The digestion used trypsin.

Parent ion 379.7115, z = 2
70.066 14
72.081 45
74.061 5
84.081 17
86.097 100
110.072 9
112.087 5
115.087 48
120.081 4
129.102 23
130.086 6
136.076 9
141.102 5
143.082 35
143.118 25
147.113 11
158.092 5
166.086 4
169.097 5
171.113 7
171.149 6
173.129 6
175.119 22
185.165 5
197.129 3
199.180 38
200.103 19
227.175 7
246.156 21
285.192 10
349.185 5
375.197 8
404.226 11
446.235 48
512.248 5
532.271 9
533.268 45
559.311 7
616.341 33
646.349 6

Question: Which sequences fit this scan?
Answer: AAGIAEAR
Match confidence: 99%
Competing matches: none

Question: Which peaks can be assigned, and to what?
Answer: Imm-L/I 86.097, Imm-R-NH3 112.087, a2 115.087, b2 143.082, int GI-CO 143.118, y1-NH3 158.092, int GI 171.113, y1 175.119, b3 200.103, y2 246.156, y3 375.197, y4 446.235, y6 616.341

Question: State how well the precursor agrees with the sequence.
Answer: The m/z should be 379.7114 in theory, so the error is +0.3 ppm.

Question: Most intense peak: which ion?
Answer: m/z 86.097 represents Imm-L/I, namely the immonium ion of leucine or isoleucine.